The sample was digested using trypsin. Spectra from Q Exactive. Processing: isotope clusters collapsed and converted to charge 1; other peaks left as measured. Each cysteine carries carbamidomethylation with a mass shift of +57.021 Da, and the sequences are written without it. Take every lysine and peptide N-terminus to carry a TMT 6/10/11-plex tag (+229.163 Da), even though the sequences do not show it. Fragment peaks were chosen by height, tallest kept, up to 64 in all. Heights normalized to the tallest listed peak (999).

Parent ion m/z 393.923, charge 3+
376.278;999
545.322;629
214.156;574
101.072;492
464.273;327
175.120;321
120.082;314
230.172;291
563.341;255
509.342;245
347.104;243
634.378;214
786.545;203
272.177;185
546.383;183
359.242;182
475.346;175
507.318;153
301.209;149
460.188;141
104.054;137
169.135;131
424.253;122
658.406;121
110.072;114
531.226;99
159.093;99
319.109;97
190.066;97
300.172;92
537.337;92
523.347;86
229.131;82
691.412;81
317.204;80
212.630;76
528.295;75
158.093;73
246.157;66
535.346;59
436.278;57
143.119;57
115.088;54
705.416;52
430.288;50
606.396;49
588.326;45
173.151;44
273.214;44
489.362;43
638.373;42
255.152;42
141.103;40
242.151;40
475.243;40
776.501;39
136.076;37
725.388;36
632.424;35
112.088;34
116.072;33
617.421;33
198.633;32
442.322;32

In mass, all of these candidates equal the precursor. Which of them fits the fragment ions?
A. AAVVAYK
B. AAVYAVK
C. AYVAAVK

Pick C, AYVAAVK. In terms of matched b and y ions, the counts are 2 for A, 6 for B and 9 for C.

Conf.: firm
Annotation:
136.076 → immonium Y
230.172 → intact tag
242.151 → VAA internal
273.214 → a1
301.209 → b1
376.278 → y1
436.278 → a2
464.273 → b2
475.346 → y2
535.346 → a3
546.383 → y3
563.341 → b3
617.421 → y4
634.378 → b4
705.416 → b5